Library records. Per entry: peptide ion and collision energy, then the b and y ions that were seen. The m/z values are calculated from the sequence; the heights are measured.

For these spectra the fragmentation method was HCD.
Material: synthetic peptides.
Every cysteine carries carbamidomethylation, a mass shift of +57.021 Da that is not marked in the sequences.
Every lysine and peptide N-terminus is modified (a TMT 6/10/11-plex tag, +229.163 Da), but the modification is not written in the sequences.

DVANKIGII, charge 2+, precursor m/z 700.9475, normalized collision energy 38
245.186	2	y(2)
345.197	51	b(1)
444.266	24	b(2)
493.805	60	b(5)(2+)
515.303	15	b(3)
550.347	50	b(6)(2+)
578.858	100	b(7)(2+)
629.346	13	b(4)
635.400	54	b(8)(2+)
772.549	8	y(5)
886.592	8	y(6)
957.629	13	y(7)
986.604	2	b(5)
1056.698	9	y(8)
1156.709	1	b(7)

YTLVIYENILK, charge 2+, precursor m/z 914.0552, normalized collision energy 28
376.276	76	y(1)
393.234	44	b(1)
489.360	52	y(2)
494.281	37	b(2)
602.444	16	y(3)
607.365	47	b(3)
706.434	100	b(4)
716.487	32	y(4)
819.518	71	b(5)
845.529	35	y(5)
982.581	15	b(6)
1008.593	64	y(6)
1111.624	23	b(7)
1121.677	56	y(7)
1220.745	26	y(8)
1338.751	15	b(9)
1434.877	11	y(10)
1451.835	18	b(10)

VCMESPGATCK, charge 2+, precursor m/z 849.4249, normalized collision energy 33
329.239	61	b(1)
376.276	28	y(1)
431.736	2	y(6)(2+)
489.269	37	b(2)
536.306	27	y(2)
620.310	21	b(3)
637.354	26	y(3)
708.391	11	y(4)
749.352	63	b(4)
765.413	11	y(5)
836.384	63	b(5)
862.465	100	y(6)
933.437	3	b(6)
949.497	46	y(7)
990.459	7	b(7)
1061.496	12	b(8)
1078.540	16	y(8)
1162.543	7	b(9)
1209.581	11	y(9)
1322.574	3	b(10)
1369.611	23	y(10)

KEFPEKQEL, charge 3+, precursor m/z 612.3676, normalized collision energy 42
132.102	6	y(1)
294.218	16	b(1)(2+)
358.739	100	b(2)(2+)
432.273	37	b(3)(2+)
480.800	6	b(4)(2+)
486.782	3	y(6)(2+)
545.321	20	b(5)(2+)
587.428	14	b(1)
716.471	18	b(2)
723.950	4	b(6)(2+)
746.461	15	y(4)
863.539	11	b(3)
875.504	6	y(5)
972.556	31	y(6)
1089.635	6	b(5)
1119.625	9	y(7)
1248.667	4	y(8)

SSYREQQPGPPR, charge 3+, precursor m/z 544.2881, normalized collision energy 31
175.119	26	y(1)
262.153	16	y(5)(2+)
272.172	3	y(2)
317.202	3	b(1)
362.203	17	b(4)(2+)
369.224	10	y(3)
404.234	4	b(2)
426.246	7	y(4)
426.724	16	b(5)(2+)
490.754	24	b(6)(2+)
523.299	88	y(5)
554.783	63	b(7)(2+)
567.298	13	b(3)
603.309	4	b(8)(2+)
614.315	5	y(10)(2+)
631.820	100	b(9)(2+)
651.357	16	y(6)
657.831	5	y(11)(2+)
680.346	17	b(10)(2+)
728.873	19	b(11)(2+)
779.416	9	y(7)
908.458	9	y(8)

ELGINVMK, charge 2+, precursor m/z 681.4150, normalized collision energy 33
359.213	100	b(1)
376.276	58	y(1)
472.297	47	b(2)
507.316	45	y(2)
529.318	38	b(3)
606.385	20	y(3)
642.402	30	b(4)
720.428	40	y(4)
756.445	25	b(5)
833.512	8	y(5)
855.514	20	b(6)
890.533	29	y(6)
986.554	11	b(7)
1003.617	23	y(7)

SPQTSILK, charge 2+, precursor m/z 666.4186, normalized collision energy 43
317.202	100	b(1)
376.276	89	y(1)
414.255	2	b(2)
489.360	59	y(2)
542.314	18	b(3)
602.444	16	y(3)
643.361	14	b(4)
689.476	21	y(4)
730.393	24	b(5)
790.524	19	y(5)
843.477	10	b(6)
918.582	4	y(6)
956.561	4	b(7)
1015.635	17	y(7)

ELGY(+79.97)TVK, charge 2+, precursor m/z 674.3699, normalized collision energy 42
359.213	100	b(1)
376.276	86	y(1)
472.297	42	b(2)
475.344	27	y(2)
529.318	25	b(3)
576.392	25	y(3)
772.348	23	b(4)
873.396	14	b(5)
876.443	19	y(5)
972.464	11	b(6)
989.527	19	y(6)

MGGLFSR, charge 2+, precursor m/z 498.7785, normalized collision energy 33
175.119	86	y(1)
262.151	8	y(2)
361.211	28	b(1)
409.219	5	y(3)
418.232	6	b(2)
475.254	29	b(3)
522.303	2	y(4)
579.325	5	y(5)
588.338	100	b(4)
636.346	39	y(6)
735.406	58	b(5)
822.438	31	b(6)

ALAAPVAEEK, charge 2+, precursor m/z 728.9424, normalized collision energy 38
301.207	68	b(1)
376.276	36	y(1)
414.291	64	b(2)
451.263	3	y(6)(2+)
485.328	100	b(3)
505.318	23	y(2)
556.366	97	b(4)
634.361	20	y(3)
653.418	4	b(5)
705.398	29	y(4)
752.487	13	b(6)
804.466	9	y(5)
823.524	7	b(7)
901.519	97	y(6)
952.567	8	b(8)
972.556	28	y(7)
1043.593	23	y(8)
1081.609	4	b(9)
1156.677	13	y(9)

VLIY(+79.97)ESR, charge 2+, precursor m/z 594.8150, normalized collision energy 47
175.119	78	y(1)
262.151	54	y(2)
329.239	82	b(1)
391.194	8	y(3)
442.323	100	b(2)
555.407	50	b(3)
634.223	7	y(4)
747.307	7	y(5)
798.436	10	b(4)
860.391	12	y(6)
927.479	2	b(5)

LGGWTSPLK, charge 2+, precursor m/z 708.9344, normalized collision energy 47
343.254	57	b(1)
376.276	100	y(1)
400.276	38	b(2)
457.297	63	b(3)
489.360	12	y(2)
586.413	69	y(3)
643.377	35	b(4)
673.445	26	y(4)
744.424	21	b(5)
774.492	10	y(5)
831.456	14	b(6)
1041.593	2	b(8)
1074.615	3	y(8)

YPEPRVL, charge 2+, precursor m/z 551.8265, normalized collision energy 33
132.102	2	y(1)
231.170	4	y(2)
393.234	30	b(1)
436.745	20	b(5)(2+)
484.324	100	y(4)
486.279	3	b(6)(2+)
490.286	2	b(2)
619.329	85	b(3)
710.420	26	y(6)